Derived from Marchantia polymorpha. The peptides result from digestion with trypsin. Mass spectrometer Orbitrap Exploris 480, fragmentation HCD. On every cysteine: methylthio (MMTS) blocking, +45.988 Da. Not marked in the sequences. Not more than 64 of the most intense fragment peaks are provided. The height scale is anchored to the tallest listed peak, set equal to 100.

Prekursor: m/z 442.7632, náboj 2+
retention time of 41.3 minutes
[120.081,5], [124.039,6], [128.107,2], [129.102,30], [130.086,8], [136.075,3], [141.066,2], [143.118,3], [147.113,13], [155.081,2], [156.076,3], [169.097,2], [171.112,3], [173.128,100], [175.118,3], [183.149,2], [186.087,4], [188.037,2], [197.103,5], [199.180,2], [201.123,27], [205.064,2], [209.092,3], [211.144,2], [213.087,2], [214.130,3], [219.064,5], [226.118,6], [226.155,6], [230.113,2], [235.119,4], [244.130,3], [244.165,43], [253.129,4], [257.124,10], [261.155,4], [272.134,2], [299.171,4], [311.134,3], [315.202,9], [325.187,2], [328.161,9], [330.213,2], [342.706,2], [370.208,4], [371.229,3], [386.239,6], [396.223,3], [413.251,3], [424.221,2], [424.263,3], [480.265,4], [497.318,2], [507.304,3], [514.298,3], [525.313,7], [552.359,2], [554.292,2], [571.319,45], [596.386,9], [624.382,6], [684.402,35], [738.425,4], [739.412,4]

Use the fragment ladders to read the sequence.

Since the precursor at m/z 442.7632 has charge 2+, its neutral mass is 883.512 Da.

y series from the C-terminal end, starting value H2O + H+ (19.018):
y1 147.113: +128.095 = K
y2 244.165: +97.052 = P
y3 315.202: +71.037 = A
y4 386.239: +71.037 = A
y5 514.298: +128.059 = Q
y6 571.319: +57.021 = G
y7 684.402: +113.083 = L/I
Remainder from the last y ion to MH+: 200.12 = tentatively L/I + S, or T + V, order unknown

For the b series, read from the N-terminus and start from a proton (1.007):
b2 201.123: +200.116 = tentatively L/I + S, or T + V, order unknown
b4 371.229: +170.106 = tentatively A + V, or G + L/I, order unknown

Together the steps give [200.116 Da]LGQAAPK, with each open stretch written as its mass. I and L are not distinguished.

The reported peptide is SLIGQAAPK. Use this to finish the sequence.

- SL: calculated 200.116, observed 200.116
Whole peptide: calculated 883.513 Da, measured 883.512.

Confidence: almost certain
Explained peaks:
- 129.10: y1-H2O
- 130.09: y1-NH3
- 143.12: int(IG-CO)
- 147.11: y1
- 169.10: int(AP)
- 171.11: int(IG)
- 173.13: a2
- 186.09: int(GQ)
- 201.12: b2
- 226.16: y2-H2O
- 244.17: y2
- 257.12: int(GQA)
- 299.17: int(IGQ)
- 315.20: y3
- 328.16: int(GQAA)
- 342.71: y7^2
- 370.21: int(IGQA)
- 371.23: b4
- 386.24: y4
- 514.30: y5
- 554.29: y6-NH3
- 571.32: y6
- 684.40: y7